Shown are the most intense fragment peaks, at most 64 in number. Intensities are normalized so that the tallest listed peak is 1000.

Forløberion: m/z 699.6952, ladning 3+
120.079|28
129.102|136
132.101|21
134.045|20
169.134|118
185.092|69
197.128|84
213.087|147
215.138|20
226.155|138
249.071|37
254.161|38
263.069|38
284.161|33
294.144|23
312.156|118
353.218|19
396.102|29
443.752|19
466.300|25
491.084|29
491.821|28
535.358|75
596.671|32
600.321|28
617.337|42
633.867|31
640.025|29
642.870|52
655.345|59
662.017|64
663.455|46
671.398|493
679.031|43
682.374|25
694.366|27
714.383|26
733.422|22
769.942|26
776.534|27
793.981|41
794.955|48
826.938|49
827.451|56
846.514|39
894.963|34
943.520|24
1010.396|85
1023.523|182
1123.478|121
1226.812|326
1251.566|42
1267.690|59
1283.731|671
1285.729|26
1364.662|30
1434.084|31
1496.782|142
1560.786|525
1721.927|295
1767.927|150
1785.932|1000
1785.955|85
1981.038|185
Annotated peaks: 134.045: y1, 185.092: a2, 213.087: b2, 249.071: y2, 284.161: a3, 294.144: b3-18, 312.156: b3, 396.102: y3, 535.358: int PKPVI, 617.337: b6-17, 663.455: int PKPVIK, 733.422: b7, 793.981: b14^2, 846.514: b8, 1010.396: y8, 1123.478: y9, 1251.566: y10, 1364.662: y11, 1496.782: y13-64, 1560.786: y13, 1721.927: y15-64, 1767.927: y15-18, 1785.932: y15
Peptide: DPVPKPVIKIEKIEDM[Oxidation]DD, probability 99%
Elemental formula: C92H153N21O32S
Calculated mass: 2096.0711 Da
Intensity explained: 47%
Bonds covered: 11 of 17
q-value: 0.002

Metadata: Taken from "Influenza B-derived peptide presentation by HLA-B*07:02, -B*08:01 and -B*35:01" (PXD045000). The sample derives from Homo sapiens. Sample details: strain: C1R.B*07:02; material: B-lymphoblastoid cells; genotype: transfected with HLA-B*07:02; treatment: uninfected; extract: HLA class I peptides immunopurified with W6/32 antibody; fraction: pool 1. Protease treatment was omitted before the peptides were measured. The spectra were recorded on Q Exactive.